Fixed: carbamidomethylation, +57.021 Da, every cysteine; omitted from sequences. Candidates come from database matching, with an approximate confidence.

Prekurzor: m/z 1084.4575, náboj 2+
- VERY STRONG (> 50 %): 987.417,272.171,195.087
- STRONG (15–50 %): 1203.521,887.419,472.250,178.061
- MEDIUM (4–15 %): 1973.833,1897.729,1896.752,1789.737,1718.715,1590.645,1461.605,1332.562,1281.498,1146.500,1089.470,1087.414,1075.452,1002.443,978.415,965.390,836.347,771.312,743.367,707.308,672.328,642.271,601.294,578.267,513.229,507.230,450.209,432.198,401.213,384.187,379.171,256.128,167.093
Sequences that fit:
* GHPSAGAEEEGGSDGSAAEAEPR: confident, 99%
Molecular formula: C85H130N28O39 | Monoisotopic mass: 2166.9050 Da | Bond coverage: 18 of 22 | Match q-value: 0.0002 | Source protein: Eukaryotic translation initiation factor 3 subunit B (Eif3b, Q8JZQ9) | Position in protein: 108-130 | Measured neutral mass: 2166.900 Da | Residues whose order the peaks leave open: G1-H2, P3-S4, G15-S16, P22-R23
Ions assigned: y2 at 272.171, y3 at 401.213, y4 at 472.250, y5 at 601.294, y6 at 672.328, y7 at 743.367, y9 at 887.419, y10 at 1002.443, y11 at 1089.470, y12 at 1146.500, y13 at 1203.521, y14 at 1332.562, y15 at 1461.605, y16 at 1590.645, y18 at 1718.715, y19 at 1789.737, y21 at 1973.833, y21^2 at 987.417, b2 at 195.087, b4 at 379.171, b5 at 450.209, b6 at 507.230, b7 at 578.267, b8 at 707.308, b9 at 836.347, b10 at 965.390, b14 at 1281.498, b21 at 1896.752, y3-NH3 at 384.187, y21-H2O^2 at 978.415, b5-H2O at 432.198, a2 at 167.093, precursor-H2O^2 at 1075.452, int(PSA) at 256.128, int(PSAGAE) at 513.229

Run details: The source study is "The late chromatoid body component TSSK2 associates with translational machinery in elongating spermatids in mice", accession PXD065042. The sample comes from Mus musculus. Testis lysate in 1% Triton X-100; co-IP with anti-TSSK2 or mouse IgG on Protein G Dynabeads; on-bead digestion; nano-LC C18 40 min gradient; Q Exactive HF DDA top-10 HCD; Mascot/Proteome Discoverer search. Sample details: strain: C57BL/6; material: testis lysate; treatment: anti-TSSK2 immunoprecipitation; extract: co-immunoprecipitation on Protein G beads. Protease: trypsin. Peptides were fragmented with HCD and the spectra were recorded on Q Exactive HF.